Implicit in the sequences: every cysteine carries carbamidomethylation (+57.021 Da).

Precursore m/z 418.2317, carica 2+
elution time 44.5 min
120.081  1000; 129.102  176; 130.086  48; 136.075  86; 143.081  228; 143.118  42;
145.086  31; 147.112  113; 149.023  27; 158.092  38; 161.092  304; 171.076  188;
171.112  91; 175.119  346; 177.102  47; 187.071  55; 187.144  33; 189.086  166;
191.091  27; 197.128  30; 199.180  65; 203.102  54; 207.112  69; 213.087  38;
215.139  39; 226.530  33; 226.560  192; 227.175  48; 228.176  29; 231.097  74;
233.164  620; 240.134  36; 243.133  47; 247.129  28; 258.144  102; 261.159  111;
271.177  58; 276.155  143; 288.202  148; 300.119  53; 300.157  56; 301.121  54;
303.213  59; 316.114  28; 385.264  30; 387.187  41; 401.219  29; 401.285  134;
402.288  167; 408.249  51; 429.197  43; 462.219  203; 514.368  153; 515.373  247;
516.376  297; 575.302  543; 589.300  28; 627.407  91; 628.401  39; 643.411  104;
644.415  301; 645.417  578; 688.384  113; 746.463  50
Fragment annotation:
* 147.112 = y1 +K
* 276.155 = y2 +E
* 462.219 = y4 +GE
* 575.302 = y5 +L
* 688.384 = y6 +I
* 261.159 = b2 +FI
* 129.102 = y1-H2O
* 130.086 = y1-NH3
* 258.144 = y2-H2O
* 387.187 = y3-H2O
* 233.164 = a2
* 300.157 = LGE internal
* 316.114 = GEE internal
* 429.197 = LGEE internal
* 120.081 = immonium F
Candidates, best first:
  FILGEEK | 98%
Modifications: none
Error: +0.2 ppm
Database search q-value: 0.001
From protein: Uncharacterized protein (CBS1_09845, A0AAE6CEL3)
Protein positions: 122-128
Taxon: Fervidobacterium changbaicum

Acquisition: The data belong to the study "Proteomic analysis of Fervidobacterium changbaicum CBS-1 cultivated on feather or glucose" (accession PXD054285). Species sampled: Fervidobacterium changbaicum. Sample details: strain: CBS-1; genome: CP026721. The sample was digested using trypsin. Measurements were performed with Orbitrap Exploris 480 as the instrument.